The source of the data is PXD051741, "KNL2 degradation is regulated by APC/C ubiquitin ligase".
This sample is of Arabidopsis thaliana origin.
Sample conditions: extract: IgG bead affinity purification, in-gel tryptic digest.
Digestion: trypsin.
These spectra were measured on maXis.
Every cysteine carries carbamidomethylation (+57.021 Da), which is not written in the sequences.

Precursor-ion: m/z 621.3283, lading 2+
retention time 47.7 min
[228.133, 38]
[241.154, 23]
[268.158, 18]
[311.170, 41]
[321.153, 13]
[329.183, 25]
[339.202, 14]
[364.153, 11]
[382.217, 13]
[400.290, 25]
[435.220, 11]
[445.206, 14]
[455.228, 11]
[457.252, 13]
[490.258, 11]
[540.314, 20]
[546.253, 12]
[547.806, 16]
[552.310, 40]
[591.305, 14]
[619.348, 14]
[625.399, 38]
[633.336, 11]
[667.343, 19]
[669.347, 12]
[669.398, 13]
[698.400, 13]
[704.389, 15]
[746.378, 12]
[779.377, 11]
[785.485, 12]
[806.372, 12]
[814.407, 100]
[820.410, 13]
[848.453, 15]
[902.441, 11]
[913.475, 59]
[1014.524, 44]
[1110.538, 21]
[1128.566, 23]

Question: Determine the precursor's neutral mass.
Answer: Applying (m/z − 1.00728) × 2 yields 1240.642 Da.

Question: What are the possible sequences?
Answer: INTVFDTIYR
Confidence: 99%

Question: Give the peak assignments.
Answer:
228.133	b2
311.170	b3-18
321.153	y2-17
329.183	b3
364.153	int FDT
457.252	y7^2+
552.310	y4
667.343	y5
814.407	y6
913.475	y7
1014.524	y8
1110.538	y9-18
1128.566	y9

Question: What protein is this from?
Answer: MMS19 nucleotide excision repair protein homolog (MMS19, Q0WVF8), residues 367 to 376; number of other genes with the same peptide: 4.

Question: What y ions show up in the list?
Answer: y4, y5, y6, y7, y8 and y9.